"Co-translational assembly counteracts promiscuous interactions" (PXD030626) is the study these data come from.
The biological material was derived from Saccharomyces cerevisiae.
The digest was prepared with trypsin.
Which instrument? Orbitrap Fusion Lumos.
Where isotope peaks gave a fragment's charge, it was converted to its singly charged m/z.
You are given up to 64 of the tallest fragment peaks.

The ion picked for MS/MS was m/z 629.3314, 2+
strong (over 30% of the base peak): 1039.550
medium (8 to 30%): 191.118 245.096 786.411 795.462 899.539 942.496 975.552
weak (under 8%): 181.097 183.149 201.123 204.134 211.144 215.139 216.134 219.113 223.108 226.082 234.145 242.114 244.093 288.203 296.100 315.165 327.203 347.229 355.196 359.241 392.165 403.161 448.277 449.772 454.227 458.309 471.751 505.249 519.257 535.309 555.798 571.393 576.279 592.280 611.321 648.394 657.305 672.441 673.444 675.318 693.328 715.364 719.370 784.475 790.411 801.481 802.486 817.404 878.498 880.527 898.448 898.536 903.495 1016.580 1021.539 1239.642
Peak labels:
- 234.15: y2 +SK
- 347.23: y3 +I
- 448.28: y4 +T
- 535.31: y5 +S
- 648.39: y6 +L
- 795.46: y7 +F
- 942.50: y8 +M(ox)
- 471.75: y8 2+
- 1039.55: y9 +P
- 555.80: y10 2+ +A
- 219.11: b2 +FA
- 216.13: y2-H2O
- 878.50: y8-CH4SO
- 975.55: y9-CH4SO
- 1021.54: y9-H2O
- 191.12: a2
- 201.12: int(LS)
- 215.14: int(TI)
- 245.10: int(PM(ox))
- 392.17: int(PM(ox)F)
- 505.25: int(PM(ox)FL)
- 592.28: int(PM(ox)FLS)
- 693.33: int(PM(ox)FLST)
Match: FAPM(ox)FLSTISK
ID confidence: very strong
Modifications: oxidation on M4 | Theoretical neutral mass: 1256.6475 Da | Error: +0.6 ppm | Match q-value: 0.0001 | Protein's organism: Saccharomyces cerevisiae | Precursor neutral mass: 1256.648 Da | Order not shown by the fragments: S10-K11